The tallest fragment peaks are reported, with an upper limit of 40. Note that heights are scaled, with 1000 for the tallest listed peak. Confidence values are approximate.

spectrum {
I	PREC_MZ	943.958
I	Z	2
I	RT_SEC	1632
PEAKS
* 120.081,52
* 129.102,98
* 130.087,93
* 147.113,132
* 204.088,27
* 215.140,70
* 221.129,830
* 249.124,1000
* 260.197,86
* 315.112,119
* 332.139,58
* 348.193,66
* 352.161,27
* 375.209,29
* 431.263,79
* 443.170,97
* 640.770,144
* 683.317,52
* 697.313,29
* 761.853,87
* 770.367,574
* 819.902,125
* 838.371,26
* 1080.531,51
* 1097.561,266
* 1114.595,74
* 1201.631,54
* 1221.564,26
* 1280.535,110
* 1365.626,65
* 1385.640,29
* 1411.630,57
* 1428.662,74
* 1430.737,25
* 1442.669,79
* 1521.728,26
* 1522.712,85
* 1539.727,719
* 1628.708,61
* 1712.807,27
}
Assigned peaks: 147.113 (y1 +K), 260.197 (y2 +I), 431.263 (y4 +GN), 1097.561 (y10), 1442.669 (y13 +GC(+57.02)Q), 1539.727 (y14 +P), 770.367 (y14++), 819.902 (y15++ +V), 249.124 (b2 +TF), 348.193 (b3 +V), 129.102 (y1-H2O), 130.087 (y1-NH3), 1080.531 (y10-NH3), 1521.728 (y14-H2O), 1522.712 (y14-NH3), 761.853 (y14-NH3++), 221.129 (a2), 215.140 (int. TL), 315.112 (int. PGC(+57.02)), 443.170 (int. PGC(+57.02)Q), 120.081 (immonium F)
Potential peptides: {"TFVPGC(+57.02)QPGEFTLGNIK, carrying a sodium ion in place of a proton (+21.982 Da) at an undetermined site": "90%"}
From protein: Neutrophil gelatinase-associated lipocalin (LCN2, P80188)
Residues: 102-118
Taxon: Homo sapiens
Observed mass: 1885.901 Da

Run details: The sample is from Homo sapiens. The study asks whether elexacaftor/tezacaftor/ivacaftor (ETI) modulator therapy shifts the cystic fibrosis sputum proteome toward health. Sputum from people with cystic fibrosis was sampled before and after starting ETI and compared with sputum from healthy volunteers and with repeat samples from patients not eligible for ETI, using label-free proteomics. Conditions of this sample: material: sputum. The protease used was trypsin. Measurements were performed with Q Exactive HF as the instrument.